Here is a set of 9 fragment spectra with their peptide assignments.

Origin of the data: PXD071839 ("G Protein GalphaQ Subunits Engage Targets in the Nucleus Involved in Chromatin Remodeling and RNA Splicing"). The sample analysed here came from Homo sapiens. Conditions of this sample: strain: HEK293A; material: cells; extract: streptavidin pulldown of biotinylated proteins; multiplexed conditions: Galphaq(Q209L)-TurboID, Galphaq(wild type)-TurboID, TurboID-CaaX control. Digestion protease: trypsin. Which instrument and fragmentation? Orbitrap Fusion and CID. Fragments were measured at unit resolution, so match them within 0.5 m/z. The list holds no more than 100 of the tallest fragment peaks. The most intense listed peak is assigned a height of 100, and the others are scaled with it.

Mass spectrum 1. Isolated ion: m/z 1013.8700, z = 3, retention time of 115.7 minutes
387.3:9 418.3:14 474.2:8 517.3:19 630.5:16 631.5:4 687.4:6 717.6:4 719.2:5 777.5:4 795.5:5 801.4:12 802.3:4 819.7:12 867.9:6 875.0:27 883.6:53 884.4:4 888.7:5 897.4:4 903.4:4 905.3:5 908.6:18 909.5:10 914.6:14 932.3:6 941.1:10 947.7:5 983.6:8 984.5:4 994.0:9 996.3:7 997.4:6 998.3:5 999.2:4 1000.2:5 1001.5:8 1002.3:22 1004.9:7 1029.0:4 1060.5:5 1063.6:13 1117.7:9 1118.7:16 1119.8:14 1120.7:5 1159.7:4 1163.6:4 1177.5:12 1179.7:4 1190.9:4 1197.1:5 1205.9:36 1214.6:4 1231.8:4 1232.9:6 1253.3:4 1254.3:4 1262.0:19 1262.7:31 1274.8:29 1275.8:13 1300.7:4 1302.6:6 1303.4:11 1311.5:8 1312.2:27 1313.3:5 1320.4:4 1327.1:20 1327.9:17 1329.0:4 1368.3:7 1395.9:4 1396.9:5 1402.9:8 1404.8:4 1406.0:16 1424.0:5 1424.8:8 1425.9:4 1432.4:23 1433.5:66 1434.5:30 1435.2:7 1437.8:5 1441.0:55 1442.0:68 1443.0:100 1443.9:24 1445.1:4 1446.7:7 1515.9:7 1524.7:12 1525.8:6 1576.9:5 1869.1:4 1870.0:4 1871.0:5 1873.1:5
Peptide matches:
#1 (+304.21)-LVLGNLSGTDQLSC(+57.02)NSEQK(+304.21)PDR: very strong
Assignments: b21^2 at 1433.5 | y12^2 at 883.6 | y19^2 at 1205.9 | b10 at 1274.8 | y21^2 at 1312.2 | b19^2 at 1327.1 | b2 at 517.3 | y20^2 at 1262.0 | b3 at 630.5 | b6 at 914.6 | b1 at 418.3 | y16^2 at 1063.6 | b10 isotope at 1275.8 | b5 or y4-H2O at 801.4 | y11^2 at 819.7 | y18^2 at 1177.5 | y10 at 1524.7 | y13^2 at 941.1 | y3 at 387.3 | b7-H2O at 983.6 | b7 at 1001.5 | y5^2 at 474.2 | b11 at 1402.9 | b12 at 1515.9 | b4 at 687.4 | y10 isotope at 1525.8 | y9 at 1437.8 | y5 at 947.7 | b9 at 1159.7 | b7-H2O isotope at 984.5 | y7 at 1163.6 | b3 isotope at 631.5

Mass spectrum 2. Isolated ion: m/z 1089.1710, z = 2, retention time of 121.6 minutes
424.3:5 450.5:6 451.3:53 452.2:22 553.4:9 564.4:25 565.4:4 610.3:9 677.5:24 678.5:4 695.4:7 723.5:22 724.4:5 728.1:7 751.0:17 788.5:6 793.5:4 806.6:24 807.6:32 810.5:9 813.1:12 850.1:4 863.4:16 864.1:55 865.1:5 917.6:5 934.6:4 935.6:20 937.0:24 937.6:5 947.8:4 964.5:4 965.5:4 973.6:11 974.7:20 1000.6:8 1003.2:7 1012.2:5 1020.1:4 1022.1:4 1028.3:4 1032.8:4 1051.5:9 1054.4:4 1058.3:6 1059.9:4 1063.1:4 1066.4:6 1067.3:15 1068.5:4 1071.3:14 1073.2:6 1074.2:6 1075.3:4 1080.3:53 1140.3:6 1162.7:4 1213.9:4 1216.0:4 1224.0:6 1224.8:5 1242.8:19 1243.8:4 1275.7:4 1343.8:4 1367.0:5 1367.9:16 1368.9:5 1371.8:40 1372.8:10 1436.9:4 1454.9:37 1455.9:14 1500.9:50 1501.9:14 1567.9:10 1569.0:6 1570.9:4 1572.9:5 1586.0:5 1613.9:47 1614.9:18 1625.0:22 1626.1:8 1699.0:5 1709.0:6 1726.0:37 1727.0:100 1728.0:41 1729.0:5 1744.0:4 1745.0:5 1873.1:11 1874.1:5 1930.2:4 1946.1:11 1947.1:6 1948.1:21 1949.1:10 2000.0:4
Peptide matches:
#1 (+304.21)-FTGLSK(+304.21)EELLK(+304.21): very strong
Assignments: b10 at 1727.0 | y1 at 451.3 | precursor-H2O^2 at 1080.3 | b8 at 1500.9 | b9 at 1613.9 | b10 isotope at 1728.0 | b7 at 1371.8 | y10 at 1726.0 | y7 at 1454.9 | b9^2 at 807.6 | y2 at 564.4 | y4 at 806.6 | y3 at 677.5 | b1 at 452.2 | b4 at 723.5 | y9 at 1625.0 | y5 at 935.6 | b6 at 1242.8 | b9 isotope at 1614.9 | b8^2 at 751.0 | y10^2 at 863.4 | y6 at 1367.9 | b8 isotope at 1501.9 | y7 isotope at 1455.9 | y9^2 at 813.1 | b7 isotope at 1372.8 | y8 at 1567.9 | b2 at 553.4 | b3 at 610.3 | b5 at 810.5 | y9 isotope at 1626.1 | y7^2 at 728.1 | a4 at 695.4 | y8 isotope at 1569.0 | y4-H2O at 788.5 | y5-H2O at 917.6 | a1 at 424.3 | a10 at 1699.0 | b4 isotope at 724.4 | y6 isotope at 1368.9 | a9 at 1586.0 | y2 isotope at 565.4 | b6 isotope at 1243.8 | y3 isotope at 678.5 | a7 at 1343.8 | y7-H2O at 1436.9

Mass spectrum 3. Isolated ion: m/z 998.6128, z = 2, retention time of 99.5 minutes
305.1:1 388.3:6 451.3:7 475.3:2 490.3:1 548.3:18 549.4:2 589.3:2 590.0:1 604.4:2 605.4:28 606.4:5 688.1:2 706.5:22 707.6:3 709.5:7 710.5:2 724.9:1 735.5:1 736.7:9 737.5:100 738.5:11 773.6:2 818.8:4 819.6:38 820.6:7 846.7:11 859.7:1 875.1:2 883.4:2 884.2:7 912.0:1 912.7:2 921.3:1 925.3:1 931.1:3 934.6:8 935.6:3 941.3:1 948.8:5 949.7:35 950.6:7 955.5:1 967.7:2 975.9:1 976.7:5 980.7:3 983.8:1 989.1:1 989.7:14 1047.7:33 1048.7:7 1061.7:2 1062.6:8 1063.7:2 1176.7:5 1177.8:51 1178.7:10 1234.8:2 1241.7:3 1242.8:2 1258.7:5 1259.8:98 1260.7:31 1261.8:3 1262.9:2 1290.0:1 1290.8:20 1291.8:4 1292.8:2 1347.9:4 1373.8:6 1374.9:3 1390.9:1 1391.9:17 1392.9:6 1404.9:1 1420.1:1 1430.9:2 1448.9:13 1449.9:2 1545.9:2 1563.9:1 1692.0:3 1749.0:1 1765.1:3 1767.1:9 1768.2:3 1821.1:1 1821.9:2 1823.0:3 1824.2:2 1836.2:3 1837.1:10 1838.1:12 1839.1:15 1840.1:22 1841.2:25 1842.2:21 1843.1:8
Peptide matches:
#1 (+304.21)-K(+304.21)PDIDITGPK(+304.21): very strong
Assignments: b1 at 737.5 | y9 at 1259.8 | b5 at 1177.8 | y5 at 819.6 | b3 at 949.7 | y7 at 1047.7 | y9 isotope at 1260.7 | y3 at 605.4 | y4 at 706.5 | b6 at 1290.8 | y2 at 548.3 | b7 at 1391.9 | precursor-H2O^2 at 989.7 | b8 at 1448.9 | b1 isotope at 738.5 | b5 isotope at 1178.7 | y6 at 934.6 | b4 at 1062.6 | a1 at 709.5 | y1 at 451.3 | y7 isotope at 1048.7 | y5 isotope at 820.6 | b3 isotope at 950.6 | b7-H2O at 1373.8 | b7 isotope at 1392.9 | y3 isotope at 606.4 | b6 isotope at 1291.8 | y4 isotope at 707.6 | y9-H2O at 1241.7 | y6 isotope at 935.6 | b8-H2O at 1430.9 | b8 isotope at 1449.9 | y2 isotope at 549.4 | b4 isotope at 1063.7

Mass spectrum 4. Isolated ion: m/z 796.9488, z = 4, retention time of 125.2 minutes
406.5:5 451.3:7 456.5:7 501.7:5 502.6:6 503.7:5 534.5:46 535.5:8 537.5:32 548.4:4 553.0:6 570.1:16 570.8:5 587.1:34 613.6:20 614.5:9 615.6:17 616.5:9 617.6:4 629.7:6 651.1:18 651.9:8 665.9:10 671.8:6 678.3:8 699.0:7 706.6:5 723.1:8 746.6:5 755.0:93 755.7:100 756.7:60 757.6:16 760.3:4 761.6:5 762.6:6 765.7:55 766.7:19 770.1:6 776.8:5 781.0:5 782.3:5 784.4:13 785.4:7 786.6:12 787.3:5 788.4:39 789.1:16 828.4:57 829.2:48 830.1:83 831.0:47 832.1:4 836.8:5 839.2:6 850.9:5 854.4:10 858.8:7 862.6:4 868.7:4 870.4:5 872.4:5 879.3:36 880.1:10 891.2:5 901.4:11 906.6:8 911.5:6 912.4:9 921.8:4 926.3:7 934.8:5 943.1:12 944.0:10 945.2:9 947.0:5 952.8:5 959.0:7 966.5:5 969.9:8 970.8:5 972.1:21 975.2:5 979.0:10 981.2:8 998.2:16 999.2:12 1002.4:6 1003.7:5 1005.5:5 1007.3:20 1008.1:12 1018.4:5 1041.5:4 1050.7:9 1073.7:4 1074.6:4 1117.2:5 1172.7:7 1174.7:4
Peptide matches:
#1 (+304.21)-FQYC(+57.02)VAVGAQTFPSVSAPSK(+304.21)K(+304.21): very strong
Assignments: y9^2 at 755.0 | b12-H2O^2 at 830.1 | y10^2 at 828.4 | b11^2 at 765.7 | y4^2 at 534.5 | y11^2 at 879.3 | y14^2 at 1007.3 | y6^2 at 613.6 | y5^2 at 570.1 | y14-H2O^2 at 998.2 | y12^2 at 943.1 | y13^2 at 979.0 | y4-NH3 or b17-H2O^2 at 1050.7 | y1 at 451.3 | b7 at 1172.7 | b5 at 1002.4 | b6 at 1073.7

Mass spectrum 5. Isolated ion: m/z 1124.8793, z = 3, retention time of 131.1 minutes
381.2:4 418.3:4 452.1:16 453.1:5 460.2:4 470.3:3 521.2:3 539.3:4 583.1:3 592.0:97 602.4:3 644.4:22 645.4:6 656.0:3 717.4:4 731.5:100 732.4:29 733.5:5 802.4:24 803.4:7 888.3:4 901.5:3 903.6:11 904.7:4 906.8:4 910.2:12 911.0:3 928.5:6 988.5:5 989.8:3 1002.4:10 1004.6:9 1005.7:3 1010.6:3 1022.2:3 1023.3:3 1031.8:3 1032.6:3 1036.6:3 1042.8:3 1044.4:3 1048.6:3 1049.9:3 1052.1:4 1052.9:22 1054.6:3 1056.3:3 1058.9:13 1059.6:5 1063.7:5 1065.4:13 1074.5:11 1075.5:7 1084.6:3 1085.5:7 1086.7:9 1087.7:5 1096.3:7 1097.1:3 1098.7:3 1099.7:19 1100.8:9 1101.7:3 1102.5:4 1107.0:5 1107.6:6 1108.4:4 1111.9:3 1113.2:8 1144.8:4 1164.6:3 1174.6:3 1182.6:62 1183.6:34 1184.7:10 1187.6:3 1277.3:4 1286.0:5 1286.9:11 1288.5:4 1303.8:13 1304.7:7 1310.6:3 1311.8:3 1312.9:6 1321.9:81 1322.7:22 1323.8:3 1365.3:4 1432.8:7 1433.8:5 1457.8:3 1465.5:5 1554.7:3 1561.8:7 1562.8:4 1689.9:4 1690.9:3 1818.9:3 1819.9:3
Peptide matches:
#1 (+304.21)-LALDGETLGEEEQEDEQPPWASPSPTSR: very strong
Assignments: y7 at 731.5 | y11^2 at 592.0 | b21^2 at 1321.9 | y11 at 1182.6 | y11 isotope at 1183.6 | y7 isotope at 732.4 | y8 at 802.4 | y6 at 644.4 | b8-H2O at 1099.7 | b10 at 1303.8 | b14^2 at 910.2 | b6 at 903.6 | b8-H2O isotope at 1100.8 | b7 at 1004.6 | y8 isotope at 803.4 | b11 at 1432.8 | b10 isotope at 1304.7 | y10 at 1085.5 | b12 at 1561.8 | y6 isotope at 645.4 | y9 at 988.5 | b11 isotope at 1433.8 | b13 at 1689.9 | b4 at 717.4 | b1 at 418.3 | b22^2 at 1365.3 | y4 at 460.2 | b12 isotope at 1562.8 | b6 isotope at 904.7 | b14 isotope at 1819.9 | y11-H2O at 1164.6 | b13 isotope at 1690.9 | y14 at 1554.7 | b7 isotope at 1005.7 | b14 at 1818.9 | b9 at 1174.6 | b3 at 602.4

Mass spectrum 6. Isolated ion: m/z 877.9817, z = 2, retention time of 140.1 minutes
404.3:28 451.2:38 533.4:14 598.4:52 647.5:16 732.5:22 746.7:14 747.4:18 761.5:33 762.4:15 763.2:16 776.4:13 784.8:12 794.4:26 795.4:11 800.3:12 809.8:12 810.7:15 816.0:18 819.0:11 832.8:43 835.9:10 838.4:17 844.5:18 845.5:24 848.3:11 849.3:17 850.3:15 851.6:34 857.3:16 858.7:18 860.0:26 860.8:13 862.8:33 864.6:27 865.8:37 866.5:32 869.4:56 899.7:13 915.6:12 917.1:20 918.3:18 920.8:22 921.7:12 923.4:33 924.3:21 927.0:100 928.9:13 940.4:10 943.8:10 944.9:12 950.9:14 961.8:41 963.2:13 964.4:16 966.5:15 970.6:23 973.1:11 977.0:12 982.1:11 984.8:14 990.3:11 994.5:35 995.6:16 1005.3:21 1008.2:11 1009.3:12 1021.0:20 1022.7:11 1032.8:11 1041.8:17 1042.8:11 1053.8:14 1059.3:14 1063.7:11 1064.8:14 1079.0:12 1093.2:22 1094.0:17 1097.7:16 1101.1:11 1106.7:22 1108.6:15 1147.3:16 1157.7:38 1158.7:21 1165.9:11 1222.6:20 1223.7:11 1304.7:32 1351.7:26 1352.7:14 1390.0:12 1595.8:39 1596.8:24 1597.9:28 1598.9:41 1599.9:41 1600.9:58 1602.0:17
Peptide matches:
#1 (+304.21)-VENFEAYFK(+304.21): very strong
Assignments: precursor-H2O^2 at 869.4 | y2 at 598.4 | y4 at 832.8 | y5 at 961.8 | b7 at 1157.7 | y1 at 451.2 | b6 at 994.5 | b5 at 923.4 | y3 at 761.5 | b8 at 1304.7 | b1 at 404.3 | b4 at 794.4 | y8 at 1351.7 | b5 isotope at 924.3 | b7 isotope at 1158.7 | y7 at 1222.6 | b6 isotope at 995.6 | b3 at 647.5 | y3 isotope at 762.4 | y6 at 1108.6 | y8 isotope at 1352.7 | b2 at 533.4 | b4-H2O at 776.4 | y7 isotope at 1223.7 | b4 isotope at 795.4

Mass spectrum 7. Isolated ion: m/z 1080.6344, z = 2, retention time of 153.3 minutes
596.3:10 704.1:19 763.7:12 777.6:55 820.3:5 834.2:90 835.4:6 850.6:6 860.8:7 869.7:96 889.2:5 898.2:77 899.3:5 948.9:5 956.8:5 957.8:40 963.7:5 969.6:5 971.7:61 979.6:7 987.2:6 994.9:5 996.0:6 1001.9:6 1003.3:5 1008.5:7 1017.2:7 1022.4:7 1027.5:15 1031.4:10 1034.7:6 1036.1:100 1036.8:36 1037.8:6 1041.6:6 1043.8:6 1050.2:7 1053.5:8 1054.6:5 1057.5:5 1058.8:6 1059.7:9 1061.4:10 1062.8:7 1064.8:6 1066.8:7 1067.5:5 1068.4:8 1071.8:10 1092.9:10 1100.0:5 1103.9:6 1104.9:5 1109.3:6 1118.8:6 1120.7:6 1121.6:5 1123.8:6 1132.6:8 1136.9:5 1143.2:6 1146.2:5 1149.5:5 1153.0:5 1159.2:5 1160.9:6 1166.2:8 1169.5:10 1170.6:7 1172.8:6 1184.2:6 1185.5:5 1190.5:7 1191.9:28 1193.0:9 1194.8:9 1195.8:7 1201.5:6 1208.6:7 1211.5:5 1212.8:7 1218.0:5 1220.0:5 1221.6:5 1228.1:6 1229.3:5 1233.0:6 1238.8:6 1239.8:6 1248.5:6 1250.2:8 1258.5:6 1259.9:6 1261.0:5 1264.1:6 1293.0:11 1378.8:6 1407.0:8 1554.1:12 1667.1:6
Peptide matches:
#1 (+304.21)-LK(+304.21)EIVTNFLAGFEA: very strong
Assignments: b13^2 at 1036.1 | b10^2 at 869.7 | b9^2 at 834.2 | b11^2 at 898.2 | b12^2 at 971.7 | b8^2 at 777.6 | b5 at 1191.9 | b7^2 at 704.1 | b8 at 1554.1 | b6 at 1293.0 | precursor-H2O^2 at 1071.8 | b4 at 1092.9 | b5 isotope at 1193.0 | b7 at 1407.0 | b9 at 1667.1 | a4 at 1064.8 | y9 at 969.6

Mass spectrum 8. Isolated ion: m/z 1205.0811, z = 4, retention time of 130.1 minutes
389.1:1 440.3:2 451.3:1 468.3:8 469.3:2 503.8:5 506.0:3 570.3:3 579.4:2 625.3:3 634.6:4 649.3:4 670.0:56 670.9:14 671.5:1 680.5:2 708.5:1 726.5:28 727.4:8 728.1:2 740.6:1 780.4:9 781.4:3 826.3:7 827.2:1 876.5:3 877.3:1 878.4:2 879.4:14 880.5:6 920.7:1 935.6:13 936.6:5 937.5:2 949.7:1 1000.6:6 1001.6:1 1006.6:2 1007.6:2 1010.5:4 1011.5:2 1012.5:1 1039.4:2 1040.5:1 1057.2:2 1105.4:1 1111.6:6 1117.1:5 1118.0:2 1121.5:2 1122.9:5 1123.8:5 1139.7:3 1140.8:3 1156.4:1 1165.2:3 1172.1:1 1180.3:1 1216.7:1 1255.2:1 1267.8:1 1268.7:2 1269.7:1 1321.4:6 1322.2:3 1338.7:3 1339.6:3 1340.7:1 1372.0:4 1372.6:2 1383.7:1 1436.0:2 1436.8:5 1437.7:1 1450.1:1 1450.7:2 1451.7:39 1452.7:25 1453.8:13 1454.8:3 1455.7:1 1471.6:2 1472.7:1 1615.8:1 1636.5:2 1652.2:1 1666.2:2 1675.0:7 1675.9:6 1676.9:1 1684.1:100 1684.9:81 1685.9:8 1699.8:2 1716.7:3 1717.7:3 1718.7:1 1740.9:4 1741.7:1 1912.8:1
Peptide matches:
#1 (+304.21)-SQEMVMEQAIPPDSVETPTDSETDGSTPVADFDAPGTTQK(+304.21): very strong
Assignments: y30^2 at 1684.1 | b9^2 at 670.0 | b10 at 1451.7 | b10^2 at 726.5 | b10 isotope at 1452.7 | b5 at 879.4 | y6 at 935.6 | b4 at 780.4 | y6^2 at 468.3 | a7 at 1111.6 | b5 isotope at 880.5 | y23^2 at 1321.4 | y7^2 at 503.8 | y6 isotope at 936.6 | b6 at 1010.5 | y24^2 at 1372.0 | b3 at 649.3 | b9 at 1338.7 | b9 isotope at 1339.6 | y14^2 at 876.5 | b7 at 1139.7 | b6 isotope at 1011.5 | y11^2 at 728.1

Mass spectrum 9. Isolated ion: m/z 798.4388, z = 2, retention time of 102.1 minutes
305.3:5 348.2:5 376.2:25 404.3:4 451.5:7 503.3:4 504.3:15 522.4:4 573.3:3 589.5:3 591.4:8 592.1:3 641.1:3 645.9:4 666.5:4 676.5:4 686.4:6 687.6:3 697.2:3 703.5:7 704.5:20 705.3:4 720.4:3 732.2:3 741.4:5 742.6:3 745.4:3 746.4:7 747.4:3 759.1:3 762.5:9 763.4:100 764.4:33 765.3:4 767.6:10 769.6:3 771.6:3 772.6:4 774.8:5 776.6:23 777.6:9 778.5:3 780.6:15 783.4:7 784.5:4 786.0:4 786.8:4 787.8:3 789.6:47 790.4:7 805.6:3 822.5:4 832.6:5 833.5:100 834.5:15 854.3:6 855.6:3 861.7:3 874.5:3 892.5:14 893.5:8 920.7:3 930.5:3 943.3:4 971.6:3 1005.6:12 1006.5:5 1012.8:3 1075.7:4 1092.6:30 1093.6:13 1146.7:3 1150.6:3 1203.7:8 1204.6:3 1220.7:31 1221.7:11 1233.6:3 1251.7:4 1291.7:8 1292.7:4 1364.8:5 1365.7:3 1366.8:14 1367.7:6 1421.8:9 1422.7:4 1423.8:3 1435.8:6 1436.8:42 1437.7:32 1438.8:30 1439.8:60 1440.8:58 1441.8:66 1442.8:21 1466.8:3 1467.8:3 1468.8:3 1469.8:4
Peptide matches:
#1 (+304.21)-AQSLEPYGTGLR: very strong
Assignments: b5 at 833.5 | y7 at 763.4 | precursor-H2O^2 at 789.6 | y7 isotope at 764.4 | y11 at 1220.7 | y10 at 1092.6 | b1 at 376.2 | b4 at 704.5 | b5 isotope at 834.5 | b2 at 504.3 | y8 at 892.5 | y9 at 1005.6 | y11 isotope at 1221.7 | b11 at 1421.8 | y11-NH3 at 1203.7 | y8 isotope at 893.5 | b10-NH3 at 1291.7 | b3 at 591.4 | y7-NH3 at 746.4 | b4-H2O at 686.4 | y9 isotope at 1006.5 | a1 at 348.2 | b10-NH3 isotope at 1292.7 | y6 at 666.5 | b4 isotope at 705.3 | a4 at 676.5 | b11 isotope at 1422.7 | b9 at 1251.7 | y7-H2O at 745.4 | b8 at 1150.6 | y11-NH3 isotope at 1204.6 | b6 at 930.5 | b3-H2O at 573.3 | y7-NH3 isotope at 747.4 | b9-H2O at 1233.6 | y8-H2O at 874.5 | b4-H2O isotope at 687.6